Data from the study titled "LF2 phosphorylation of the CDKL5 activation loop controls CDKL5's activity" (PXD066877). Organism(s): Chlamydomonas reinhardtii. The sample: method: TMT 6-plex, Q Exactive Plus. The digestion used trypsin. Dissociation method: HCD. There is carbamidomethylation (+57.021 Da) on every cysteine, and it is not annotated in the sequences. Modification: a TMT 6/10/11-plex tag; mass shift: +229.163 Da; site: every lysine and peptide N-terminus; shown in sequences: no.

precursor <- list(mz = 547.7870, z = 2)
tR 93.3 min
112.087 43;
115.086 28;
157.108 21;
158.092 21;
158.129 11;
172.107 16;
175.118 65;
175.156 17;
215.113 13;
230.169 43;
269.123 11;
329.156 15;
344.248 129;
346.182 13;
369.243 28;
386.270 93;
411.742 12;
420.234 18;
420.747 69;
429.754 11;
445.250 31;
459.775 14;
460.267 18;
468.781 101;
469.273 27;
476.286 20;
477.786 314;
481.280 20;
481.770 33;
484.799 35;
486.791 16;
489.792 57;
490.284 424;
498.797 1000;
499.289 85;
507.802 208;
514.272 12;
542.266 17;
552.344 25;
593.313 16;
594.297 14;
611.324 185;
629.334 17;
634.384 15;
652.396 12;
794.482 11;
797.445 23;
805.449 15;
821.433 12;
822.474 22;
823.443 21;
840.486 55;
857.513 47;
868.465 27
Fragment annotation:
- imm. R-NH3, 112.087
- y1-H2O, 157.108
- y1-NH3, 158.092
- y1, 175.118
- y2-NH3, 215.113
- whole tag, 230.169
- y3-NH3, 329.156
- y3, 346.182
- b1, 386.270
- b6-H3PO4++, 411.742
- y4, 445.250
- parent-H3PO4++, 498.797
- y5-H3PO4, 514.272
- b3-H3PO4, 552.344
- y6-H3PO4, 611.324
- b6-H3PO4, 822.474
Rank 1: RPS(ph)VNGR [0.99]
Modifications: phosphorylation on S3; Theoretical neutral mass: 1093.5596 Da; Precursor mass error: -0.2 ppm; Share of listed intensity explained: 45%; Bonds covered: 4 of 6; From protein: Flagellar associated protein (CHLRE_14g614850v5, A0A2K3CXH6); Position in protein: 789-795; Observed mass: 1093.559 Da